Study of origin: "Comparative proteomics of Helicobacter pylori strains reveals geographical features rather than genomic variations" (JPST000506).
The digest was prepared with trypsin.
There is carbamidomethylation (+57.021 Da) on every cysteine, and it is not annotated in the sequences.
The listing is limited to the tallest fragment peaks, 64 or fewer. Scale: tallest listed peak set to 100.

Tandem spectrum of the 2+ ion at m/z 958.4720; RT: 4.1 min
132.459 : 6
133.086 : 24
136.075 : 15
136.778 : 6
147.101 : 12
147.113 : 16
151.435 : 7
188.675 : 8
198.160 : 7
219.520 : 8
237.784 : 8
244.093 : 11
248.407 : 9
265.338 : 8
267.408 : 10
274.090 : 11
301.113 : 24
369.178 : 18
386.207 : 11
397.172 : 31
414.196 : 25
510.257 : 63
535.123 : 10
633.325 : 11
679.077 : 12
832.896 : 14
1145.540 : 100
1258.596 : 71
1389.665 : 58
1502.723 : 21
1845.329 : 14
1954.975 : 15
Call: QDGLLMIYTLEESFEK
How sure: 99%
Calculated monoisotopic mass: 1914.9285 Da
Explained intensity: 66%
From protein: Oxidoreductase (AA973_04290, A0A1A9HB94)
Location: 134-149
Protein's organism: Helicobacter pylori
Precursor neutral mass: 1914.929 Da
Stretches of unproven order: Q1-D2, Y8-E12, S13-E15
Fragment assignments:
132.459 : 6 (?)
133.086 : 24 (?)
136.075 : 15 (Imm-Y)
136.778 : 6 (?)
147.101 : 12 (?)
147.113 : 16 (y1)
151.435 : 7 (?)
188.675 : 8 (?)
198.160 : 7 (?)
219.520 : 8 (?)
237.784 : 8 (?)
244.093 : 11 (b2)
248.407 : 9 (?)
265.338 : 8 (?)
267.408 : 10 (?)
274.090 : 11 (?)
301.113 : 24 (b3)
369.178 : 18 (?)
386.207 : 11 (?)
397.172 : 31 (b4-NH3)
414.196 : 25 (b4)
510.257 : 63 (y4)
535.123 : 10 (?)
633.325 : 11 (?)
679.077 : 12 (?)
832.896 : 14 (?)
1145.540 : 100 (y9)
1258.596 : 71 (y10)
1389.665 : 58 (y11)
1502.723 : 21 (y12)
1845.329 : 14 (?)
1954.975 : 15 (?)